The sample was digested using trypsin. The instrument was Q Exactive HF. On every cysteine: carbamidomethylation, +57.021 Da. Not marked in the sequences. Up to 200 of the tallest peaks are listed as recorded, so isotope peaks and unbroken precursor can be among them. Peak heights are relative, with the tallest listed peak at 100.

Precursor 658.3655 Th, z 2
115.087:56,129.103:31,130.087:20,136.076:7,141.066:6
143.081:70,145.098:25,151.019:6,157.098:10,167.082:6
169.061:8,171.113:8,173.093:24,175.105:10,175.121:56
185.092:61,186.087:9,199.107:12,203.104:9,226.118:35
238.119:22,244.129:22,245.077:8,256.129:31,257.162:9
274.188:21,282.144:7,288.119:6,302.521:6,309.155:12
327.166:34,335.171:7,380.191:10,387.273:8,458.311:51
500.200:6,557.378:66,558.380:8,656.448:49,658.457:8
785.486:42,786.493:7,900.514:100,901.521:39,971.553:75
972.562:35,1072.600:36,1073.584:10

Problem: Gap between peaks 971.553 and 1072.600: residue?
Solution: Observed 101.047, residue mass 101.048, matched to threonine (T).

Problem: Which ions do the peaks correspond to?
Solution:
175.121	y1
274.188	y2
387.273	y3
458.311	y4
557.378	y5
656.448	y6
785.486	y7
900.514	y8
971.553	y9
1072.600	y10
143.081	b2
244.129	b3
257.162	y2-NH3
226.118	b3-H2O
327.166	b4-H2O
115.087	a2
145.098	int(AT-CO)
171.113	int(VA)
173.093	int(AT)
185.092	int(TT-H2O)
203.104	int(TT)
245.077	int(DE)
288.119	int(TAD)
558.380	y5 M+1
786.493	y7 M+1
901.521	y8 M+1
972.562	y9 M+1

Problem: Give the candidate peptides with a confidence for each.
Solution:
1. AATTADEVVAIVR (very high)

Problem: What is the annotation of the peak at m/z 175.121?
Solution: The ion observed at m/z 175.121 is y1. It represents the last residue (R), charge 1+.

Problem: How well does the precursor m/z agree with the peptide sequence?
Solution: Theoretical m/z = 658.3644, thus error = +1.6 ppm.

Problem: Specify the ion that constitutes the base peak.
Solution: mz=900.514; ion=y8; description=the last 8 residues (DEVVAIVR), charge 1+

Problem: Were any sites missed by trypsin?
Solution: Missed cleavages: none.